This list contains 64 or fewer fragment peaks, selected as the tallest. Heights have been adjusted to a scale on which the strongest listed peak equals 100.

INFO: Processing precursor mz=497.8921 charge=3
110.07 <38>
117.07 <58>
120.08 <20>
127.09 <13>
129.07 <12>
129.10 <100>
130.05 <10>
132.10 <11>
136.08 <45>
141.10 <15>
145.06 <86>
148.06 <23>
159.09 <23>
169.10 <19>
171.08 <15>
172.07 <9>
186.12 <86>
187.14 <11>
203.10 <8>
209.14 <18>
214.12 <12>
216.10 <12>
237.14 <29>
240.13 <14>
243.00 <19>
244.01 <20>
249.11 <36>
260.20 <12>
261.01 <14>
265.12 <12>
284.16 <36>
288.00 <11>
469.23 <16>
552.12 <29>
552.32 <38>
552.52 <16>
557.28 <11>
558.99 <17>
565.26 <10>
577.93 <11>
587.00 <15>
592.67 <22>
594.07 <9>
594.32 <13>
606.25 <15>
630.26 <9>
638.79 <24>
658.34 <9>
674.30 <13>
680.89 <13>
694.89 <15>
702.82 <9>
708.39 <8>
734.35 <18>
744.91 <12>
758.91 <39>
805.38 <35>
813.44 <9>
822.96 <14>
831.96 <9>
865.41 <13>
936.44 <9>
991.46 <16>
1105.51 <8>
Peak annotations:
148.06 y1
249.11 y2
606.25 y5
734.35 y6
805.38 y7
991.46 y8
1105.51 y9
638.79 y11^2
674.30 y12^2
702.82 y13^2
145.06 b2
216.10 b3
130.05 y1-H2O
117.07 a2
110.07 Imm-H
136.08 Imm-Y
159.09 Imm-W
Best hit: SGAGNNWAKGHYTE
Confidence: high
Competing matches: none in contention
Mods: none | Calculated mass: 1490.6539 Da | Precursor mass error: +0.4 ppm | Cleavages seen: 10 of 13 | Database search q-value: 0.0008 | Measured neutral mass: 1490.654 Da | Stretches of unproven order: G4-N5, G10-Y12

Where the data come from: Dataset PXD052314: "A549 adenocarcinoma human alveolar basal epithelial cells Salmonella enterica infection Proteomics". Organisms in this study: Escherichia coli and Homo sapiens. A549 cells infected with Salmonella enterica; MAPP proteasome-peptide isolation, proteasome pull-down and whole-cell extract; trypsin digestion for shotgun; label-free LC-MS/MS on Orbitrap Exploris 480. Sample conditions: strain: A549; material: cells. The peptides were measured without protease digestion. Acquisition details: instrument Orbitrap Exploris 480, fragmentation HCD.